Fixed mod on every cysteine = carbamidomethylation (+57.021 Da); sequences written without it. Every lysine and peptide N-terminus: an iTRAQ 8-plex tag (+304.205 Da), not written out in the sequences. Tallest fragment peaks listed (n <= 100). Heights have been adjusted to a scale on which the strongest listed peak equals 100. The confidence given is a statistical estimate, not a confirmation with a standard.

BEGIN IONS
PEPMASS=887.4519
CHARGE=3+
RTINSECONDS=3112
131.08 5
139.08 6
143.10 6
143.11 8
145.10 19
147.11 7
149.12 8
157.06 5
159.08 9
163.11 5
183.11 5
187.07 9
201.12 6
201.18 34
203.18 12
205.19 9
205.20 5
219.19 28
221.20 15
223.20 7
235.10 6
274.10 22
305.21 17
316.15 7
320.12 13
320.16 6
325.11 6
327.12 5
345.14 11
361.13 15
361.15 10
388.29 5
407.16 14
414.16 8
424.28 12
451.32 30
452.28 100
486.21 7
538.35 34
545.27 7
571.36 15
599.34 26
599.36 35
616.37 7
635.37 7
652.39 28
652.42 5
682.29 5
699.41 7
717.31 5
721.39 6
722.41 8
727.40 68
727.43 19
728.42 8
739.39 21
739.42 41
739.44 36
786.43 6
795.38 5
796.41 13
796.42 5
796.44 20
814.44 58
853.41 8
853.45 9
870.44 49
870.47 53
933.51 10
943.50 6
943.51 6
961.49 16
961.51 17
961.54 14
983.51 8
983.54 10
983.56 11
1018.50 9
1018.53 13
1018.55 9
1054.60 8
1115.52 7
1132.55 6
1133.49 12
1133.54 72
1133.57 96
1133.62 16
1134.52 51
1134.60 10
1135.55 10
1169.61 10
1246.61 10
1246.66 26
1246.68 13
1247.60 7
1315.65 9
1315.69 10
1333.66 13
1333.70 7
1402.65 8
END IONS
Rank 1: FFQSFGDLSSADAIMSNSK (near certain, 99%)
Modifications: only the fixed ones
Monoisotopic mass: 2659.3413 Da
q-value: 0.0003
Neutral mass: 2659.334 Da
Order taken from the database: S10-A11
Marked peaks: 452.28 b1; 1133.54 b7; 727.40 b3; 814.44 b4; 870.47 y5; 739.42 y4; 599.36 b2; 538.35 y2; 451.32 y1; 652.39 y3; 1246.66 b8; 274.10 int(SAD); 796.44 b4-H2O; 961.51 b5; 305.21 whole tag; 571.36 a2; 361.13 int(SSAD); 407.16 int(SFGD); 320.12 int(FGD); 1333.66 b9; 1018.53 b6; 424.28 a1; 933.51 a5; 1169.61 y8; 983.54 y6; 853.45 y5-NH3; 1315.65 b9-H2O; 722.41 y4-NH3; 1054.60 y7; 316.15 int(DLS); 635.37 y3-NH3; 699.41 a3; 201.12 int(LS); 943.50 b5-H2O; 183.11 int(LS-H2O)

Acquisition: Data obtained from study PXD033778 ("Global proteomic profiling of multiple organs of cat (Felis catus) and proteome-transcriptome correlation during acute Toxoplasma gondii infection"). Biological source: Felis catus. Sample conditions: time: 7 days post-infection. The enzyme used for digestion was trypsin. MS/MS acquired on TripleTOF 5600.